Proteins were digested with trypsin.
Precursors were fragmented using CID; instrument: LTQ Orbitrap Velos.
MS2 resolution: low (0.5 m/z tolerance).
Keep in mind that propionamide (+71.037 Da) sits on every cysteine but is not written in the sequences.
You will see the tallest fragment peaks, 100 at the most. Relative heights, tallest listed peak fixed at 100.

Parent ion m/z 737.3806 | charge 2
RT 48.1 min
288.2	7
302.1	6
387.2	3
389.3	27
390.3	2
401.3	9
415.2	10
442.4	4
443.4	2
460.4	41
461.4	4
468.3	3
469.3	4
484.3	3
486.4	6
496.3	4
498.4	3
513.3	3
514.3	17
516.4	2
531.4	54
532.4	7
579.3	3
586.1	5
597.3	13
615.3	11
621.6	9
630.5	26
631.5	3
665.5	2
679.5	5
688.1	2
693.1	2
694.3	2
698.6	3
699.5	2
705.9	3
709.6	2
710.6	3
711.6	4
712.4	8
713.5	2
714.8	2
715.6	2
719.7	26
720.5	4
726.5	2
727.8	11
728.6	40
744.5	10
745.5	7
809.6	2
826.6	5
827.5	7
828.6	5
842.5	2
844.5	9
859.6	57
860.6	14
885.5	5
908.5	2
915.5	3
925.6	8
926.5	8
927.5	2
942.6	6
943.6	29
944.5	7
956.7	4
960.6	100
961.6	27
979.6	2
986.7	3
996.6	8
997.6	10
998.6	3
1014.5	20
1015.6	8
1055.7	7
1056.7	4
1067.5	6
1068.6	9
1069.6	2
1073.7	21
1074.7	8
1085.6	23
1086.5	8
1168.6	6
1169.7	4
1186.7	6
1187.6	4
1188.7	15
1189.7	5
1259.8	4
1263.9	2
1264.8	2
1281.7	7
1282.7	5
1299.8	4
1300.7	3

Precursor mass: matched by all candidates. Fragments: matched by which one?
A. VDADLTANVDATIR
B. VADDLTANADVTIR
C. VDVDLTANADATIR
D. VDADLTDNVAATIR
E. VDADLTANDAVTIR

D fits best.

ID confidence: high
Peak identities: 960.6 (y(9)), 859.6 (y(8)), 531.4 (y(5)), 460.4 (y(4)), 728.6 (p-H2O 2+), 943.6 (b(9)), 389.3 (y(3)), 961.6 (y(9) 13C), 630.5 (y(6)), 1085.6 (b(11)), 1073.7 (y(10)), 1014.5 (b(10)), 514.3 (b(5)), 1188.7 (y(11)), 860.6 (y(8) 13C), 597.3 (b(6)-H2O), 615.3 (b(6)), 744.5 (y(7)), 997.6 (b(10)-NH3), 621.6 (y(12)-H2O 2+), 401.3 (b(4)), 844.5 (b(8)), 1068.6 (b(11)-NH3), 926.5 (b(9)-NH3), 1074.7 (y(10) 13C), 996.6 (b(10)-H2O), 925.6 (b(9)-H2O), 1015.6 (b(10) 13C), 712.4 (b(7)-H2O), 1086.5 (b(11) 13C), 1055.7 (y(10)-H2O), 944.5 (b(9) 13C), 288.2 (y(2)), 1281.7 (b(13)-H2O), 532.4 (y(5) 13C), 827.5 (b(8)-NH3), 1186.7 (b(12)), 942.6 (y(9)-H2O), 486.4 (a(5)), 1168.6 (b(12)-H2O), 1189.7 (y(11) 13C), 496.3 (b(5)-H2O), 442.4 (y(4)-H2O), 461.4 (y(4) 13C), 1187.6 (b(12) 13C), 1299.8 (b(13)), 1259.8 (y(12)), 1300.7 (b(13) 13C), 631.5 (y(6) 13C), 915.5 (a(9)), 998.6 (b(10)-NH3 13C), 842.5 (y(8)-NH3), 1069.6 (b(11)-NH3 13C), 713.5 (b(7)-H2O 13C), 390.3 (y(3) 13C), 927.5 (b(9)-NH3 13C), 726.5 (y(7)-H2O)